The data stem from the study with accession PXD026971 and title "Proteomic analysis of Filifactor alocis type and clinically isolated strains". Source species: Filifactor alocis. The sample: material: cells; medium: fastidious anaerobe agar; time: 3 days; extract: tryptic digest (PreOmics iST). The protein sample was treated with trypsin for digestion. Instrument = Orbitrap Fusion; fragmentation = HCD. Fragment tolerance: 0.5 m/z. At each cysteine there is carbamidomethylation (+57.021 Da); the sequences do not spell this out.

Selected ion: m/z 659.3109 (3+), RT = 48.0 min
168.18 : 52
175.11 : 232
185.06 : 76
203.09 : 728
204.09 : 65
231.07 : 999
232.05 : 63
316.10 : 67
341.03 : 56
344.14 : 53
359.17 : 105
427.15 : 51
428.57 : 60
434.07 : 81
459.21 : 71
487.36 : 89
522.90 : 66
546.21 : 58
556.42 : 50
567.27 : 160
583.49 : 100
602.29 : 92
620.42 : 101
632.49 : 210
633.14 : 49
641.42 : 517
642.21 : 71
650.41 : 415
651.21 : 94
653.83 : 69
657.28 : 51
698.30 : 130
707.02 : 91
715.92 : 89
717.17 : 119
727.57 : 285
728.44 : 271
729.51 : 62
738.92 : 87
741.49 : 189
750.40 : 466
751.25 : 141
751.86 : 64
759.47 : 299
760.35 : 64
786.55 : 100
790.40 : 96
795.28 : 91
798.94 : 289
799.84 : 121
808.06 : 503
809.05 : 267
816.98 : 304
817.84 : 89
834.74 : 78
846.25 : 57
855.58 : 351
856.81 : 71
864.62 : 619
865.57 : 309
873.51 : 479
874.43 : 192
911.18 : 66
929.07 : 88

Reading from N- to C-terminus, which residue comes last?
That is arginine (R).

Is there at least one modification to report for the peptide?
The answer is no.

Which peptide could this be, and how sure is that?
TELDSMPQELDDDRRR (confidence 99%)

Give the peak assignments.
y1 = 175.11; a2 = 203.09; b2 = 231.07; a3 = 316.10; b3 = 344.14; y5^2 or y8^3 = 359.17; y10^3 = 434.07; b4 = 459.21; y3 = 487.36; b5 = 546.21; y4 = 602.29; y10^2 = 650.41; y11-H2O^2 = 707.02; y11^2 = 715.92; y5 = 717.17; y12^2 = 759.47; y13^2 = 816.98; y14^2 = 873.51; y15-H2O^2 = 929.07

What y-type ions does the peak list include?
y1, y3, y4, y5, y10, y11, y12, y13 and y14.

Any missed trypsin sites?
Missed cleavages: 2; C-terminal to R14 and R15.